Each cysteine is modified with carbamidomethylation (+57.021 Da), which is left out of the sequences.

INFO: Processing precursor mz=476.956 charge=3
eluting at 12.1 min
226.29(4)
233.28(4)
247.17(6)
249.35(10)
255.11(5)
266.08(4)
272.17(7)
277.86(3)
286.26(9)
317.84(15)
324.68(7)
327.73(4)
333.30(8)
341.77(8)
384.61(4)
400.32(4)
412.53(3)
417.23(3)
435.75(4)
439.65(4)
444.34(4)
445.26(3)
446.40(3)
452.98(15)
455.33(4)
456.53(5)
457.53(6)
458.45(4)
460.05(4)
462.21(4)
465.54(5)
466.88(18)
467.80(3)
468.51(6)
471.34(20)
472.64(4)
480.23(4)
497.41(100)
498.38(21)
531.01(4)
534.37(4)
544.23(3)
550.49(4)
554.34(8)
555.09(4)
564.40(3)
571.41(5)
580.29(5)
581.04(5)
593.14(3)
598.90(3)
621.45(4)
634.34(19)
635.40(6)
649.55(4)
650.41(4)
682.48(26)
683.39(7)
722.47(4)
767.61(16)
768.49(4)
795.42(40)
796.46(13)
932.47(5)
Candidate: IRGINQLHPKPR
How sure: 99%
Also possible: n/a
Modifications: none
Molecular formula: C63H109N23O15
Calculated mass: 1427.8473 Da
Bond coverage: 6 of 11
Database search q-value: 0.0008
Protein match: Large ribosomal subunit protein uL30 (rpl-7, O01802)
Taxon: Caenorhabditis elegans
Measured neutral mass: 1427.846 Da
Fragment matches:
m/z 249.35: y4++
m/z 272.17: y2
m/z 317.84: y5++
m/z 400.32: y3
m/z 466.88: b8++
m/z 471.34: parent-H2O+++
m/z 497.41: y4
m/z 498.38: y4 isotope
m/z 554.34: b5
m/z 634.34: y5
m/z 635.40: y5 isotope
m/z 682.48: b6
m/z 683.39: b6 isotope
m/z 795.42: b7
m/z 796.46: b7 isotope
m/z 932.47: b8

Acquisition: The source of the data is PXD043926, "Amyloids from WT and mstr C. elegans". Source species: Caenorhabditis elegans. The sample: strain: N2; genotype: wild type; material: whole worms; time: young adult; extract: amyloid enrichment (water-recovered, NaCl-precipitated insoluble fraction). The proteins were cleaved with trypsin. Acquisition: HCD on Orbitrap Fusion Lumos. Fragments were measured at unit resolution, so match them within 0.5 m/z.